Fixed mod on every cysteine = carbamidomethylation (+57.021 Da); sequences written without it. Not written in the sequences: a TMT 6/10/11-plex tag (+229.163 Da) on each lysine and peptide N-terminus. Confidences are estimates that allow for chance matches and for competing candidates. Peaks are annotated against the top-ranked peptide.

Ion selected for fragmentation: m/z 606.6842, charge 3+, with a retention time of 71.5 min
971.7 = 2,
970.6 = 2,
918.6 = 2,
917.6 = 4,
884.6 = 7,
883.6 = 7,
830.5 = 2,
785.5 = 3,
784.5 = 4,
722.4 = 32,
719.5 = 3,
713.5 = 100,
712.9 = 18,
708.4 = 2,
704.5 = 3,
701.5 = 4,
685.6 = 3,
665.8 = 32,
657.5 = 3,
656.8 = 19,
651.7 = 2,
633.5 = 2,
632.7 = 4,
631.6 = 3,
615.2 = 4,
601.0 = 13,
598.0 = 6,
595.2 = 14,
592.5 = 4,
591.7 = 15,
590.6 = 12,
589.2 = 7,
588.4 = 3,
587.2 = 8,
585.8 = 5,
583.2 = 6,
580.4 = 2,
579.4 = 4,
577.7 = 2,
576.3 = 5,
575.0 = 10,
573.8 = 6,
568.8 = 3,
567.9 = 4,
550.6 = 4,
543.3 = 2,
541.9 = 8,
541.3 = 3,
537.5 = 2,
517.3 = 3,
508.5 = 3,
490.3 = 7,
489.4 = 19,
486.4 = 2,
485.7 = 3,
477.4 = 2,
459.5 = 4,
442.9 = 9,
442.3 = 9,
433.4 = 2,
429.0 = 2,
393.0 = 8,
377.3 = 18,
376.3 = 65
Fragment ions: y1 at 376.3, y1+i at 377.3, b6²⁺ at 442.3, y2 at 489.4, y2+i at 490.3, y3 at 590.6, precursor-H2O³⁺ at 601.0, b10²⁺ at 665.8, b11-H2O²⁺ at 712.9, y4 at 719.5, b5 at 784.5, b6 at 883.6, b7 at 970.6
Best candidate: ALQNQVSEETIK
Conf.: confident
Mods: only the fixed ones; Chemical formula: C73[13C]8H138N18[15N]2O26; Monoisotopic mass: 1817.0300 Da; Explained intensity: 37%; Bonds covered: 7 of 11; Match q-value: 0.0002; Species: Homo sapiens; Residues the ladder does not order: A1-Q5

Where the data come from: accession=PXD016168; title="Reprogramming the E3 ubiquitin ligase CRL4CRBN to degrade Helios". Material from Homo sapiens was analysed. Sample conditions: run type: fraction series; strain: Jurkat; material: cells; health: T-cell acute lymphoblastic leukemia cell line; time: 4 hours; tmt channels: vehicle (DMSO) x3, ALV1 1 µM, ALV2 1 µM; fraction: 21. The digestion used trypsin. Instrument used: Orbitrap Fusion Lumos. Fragmentation used: CID. Fragment tolerance: 0.5 m/z.